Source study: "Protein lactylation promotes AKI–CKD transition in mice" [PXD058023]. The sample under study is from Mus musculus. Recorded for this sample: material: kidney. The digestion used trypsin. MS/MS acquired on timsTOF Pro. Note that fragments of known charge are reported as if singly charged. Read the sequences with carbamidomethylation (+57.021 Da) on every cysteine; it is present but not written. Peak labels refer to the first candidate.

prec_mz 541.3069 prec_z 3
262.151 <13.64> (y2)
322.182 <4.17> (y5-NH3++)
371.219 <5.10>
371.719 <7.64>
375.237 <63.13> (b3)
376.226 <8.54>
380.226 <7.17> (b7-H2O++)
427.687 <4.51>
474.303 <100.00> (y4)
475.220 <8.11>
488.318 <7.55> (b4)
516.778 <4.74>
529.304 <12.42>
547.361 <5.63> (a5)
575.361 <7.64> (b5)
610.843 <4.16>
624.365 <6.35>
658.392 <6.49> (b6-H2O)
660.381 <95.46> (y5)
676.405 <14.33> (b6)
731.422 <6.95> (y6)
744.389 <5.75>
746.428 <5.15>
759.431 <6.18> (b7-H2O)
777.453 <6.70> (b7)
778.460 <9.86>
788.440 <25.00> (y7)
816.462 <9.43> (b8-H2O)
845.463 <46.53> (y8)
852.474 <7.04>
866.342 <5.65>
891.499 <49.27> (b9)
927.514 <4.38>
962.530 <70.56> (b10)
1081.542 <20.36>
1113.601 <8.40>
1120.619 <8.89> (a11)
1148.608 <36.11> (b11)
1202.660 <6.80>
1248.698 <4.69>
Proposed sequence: KVFLSTTGGAWVISR, probability 0.99
Chemical formula: C75H120N20O20 | Intensity explained: 81% | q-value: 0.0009 | From protein: Flavin-containing monooxygenase 1 (Fmo1, P50285) | Measured neutral mass: 1620.899 Da | Order not fixed by the main ion series: K1-F3, V12-I13, S14-R15